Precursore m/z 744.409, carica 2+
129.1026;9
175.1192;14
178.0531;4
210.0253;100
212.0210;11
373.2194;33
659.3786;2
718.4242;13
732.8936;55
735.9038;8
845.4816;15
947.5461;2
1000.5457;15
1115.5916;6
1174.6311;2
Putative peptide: ATTTLGVKLDDPTR [possible, 60%]
Observed mass: 1486.803 Da
Fragment matches:
y1+ 175.1192
y3+ 373.2194
p-NH3++ 735.9038
y9+ 1000.5457
b11+ 1115.5916

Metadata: Taxonomy: Pseudomonas putida KT2440. Sample conditions: strain: PaW85 (KT2440 isogenic); material: whole cells; genotype: wild type; medium: M9 glucose + casamino acids; time: mid-log phase. Proteolytic enzyme: trypsin. The mass spectrometer was LTQ Orbitrap XL.